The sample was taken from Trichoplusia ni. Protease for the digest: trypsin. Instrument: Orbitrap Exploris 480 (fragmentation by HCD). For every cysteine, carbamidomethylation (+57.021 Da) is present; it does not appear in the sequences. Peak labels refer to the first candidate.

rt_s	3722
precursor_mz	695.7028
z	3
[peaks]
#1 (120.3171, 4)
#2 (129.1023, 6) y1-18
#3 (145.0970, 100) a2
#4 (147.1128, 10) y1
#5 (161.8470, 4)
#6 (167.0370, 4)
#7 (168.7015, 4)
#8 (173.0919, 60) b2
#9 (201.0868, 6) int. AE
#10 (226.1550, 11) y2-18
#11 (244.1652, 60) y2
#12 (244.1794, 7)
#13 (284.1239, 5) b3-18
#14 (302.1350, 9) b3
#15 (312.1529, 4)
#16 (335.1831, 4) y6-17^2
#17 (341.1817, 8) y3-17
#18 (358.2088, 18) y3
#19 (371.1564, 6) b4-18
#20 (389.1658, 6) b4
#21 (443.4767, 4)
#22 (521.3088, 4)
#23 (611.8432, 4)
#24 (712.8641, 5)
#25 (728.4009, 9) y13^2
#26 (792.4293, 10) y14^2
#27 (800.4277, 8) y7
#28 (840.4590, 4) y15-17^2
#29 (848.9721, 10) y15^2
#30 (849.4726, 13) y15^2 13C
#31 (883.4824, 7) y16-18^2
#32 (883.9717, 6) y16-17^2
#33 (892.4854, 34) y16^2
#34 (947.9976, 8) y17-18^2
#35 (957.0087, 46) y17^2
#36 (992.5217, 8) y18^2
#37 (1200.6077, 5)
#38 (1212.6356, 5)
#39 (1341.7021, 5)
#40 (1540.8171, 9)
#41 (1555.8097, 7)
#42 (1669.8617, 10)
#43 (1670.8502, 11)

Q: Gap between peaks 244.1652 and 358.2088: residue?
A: Observed 114.0436, residue mass 114.0429, matched to asparagine (N).

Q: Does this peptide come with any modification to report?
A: Modifications to report: none.

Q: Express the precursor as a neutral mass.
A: In daltons, 2084.087, from (m/z − 1.00728) × 3.

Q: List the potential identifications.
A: TAESLQVRGLTENNTLNPK [very strong, 99%]

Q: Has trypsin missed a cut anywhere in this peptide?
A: 1 missed, following R8.